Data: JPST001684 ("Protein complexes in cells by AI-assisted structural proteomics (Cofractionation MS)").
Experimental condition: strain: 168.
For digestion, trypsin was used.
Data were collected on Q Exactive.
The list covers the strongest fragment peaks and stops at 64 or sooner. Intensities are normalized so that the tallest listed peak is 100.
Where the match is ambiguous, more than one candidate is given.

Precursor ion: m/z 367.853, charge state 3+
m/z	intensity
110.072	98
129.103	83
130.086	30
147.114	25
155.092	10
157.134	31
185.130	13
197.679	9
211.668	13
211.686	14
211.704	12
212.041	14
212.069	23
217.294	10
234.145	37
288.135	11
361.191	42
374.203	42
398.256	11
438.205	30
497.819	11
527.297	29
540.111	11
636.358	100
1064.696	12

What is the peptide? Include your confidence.
AIRGEHGM[+15.9949]SK (prob. 99%)

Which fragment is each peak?
110.072 → imm. H
129.103 → y1-H2O
130.086 → y1-NH3
147.114 → y1
157.134 → a2
185.130 → b2
234.145 → y2
288.135 → y5²⁺
361.191 → b7²⁺
374.203 → y4-CH4SO
398.256 → b4
438.205 → y4
527.297 → b5

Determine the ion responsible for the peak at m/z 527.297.
Ion b5 is the peak at m/z 527.297: the first 5 residues (AIRGE), charge 1+.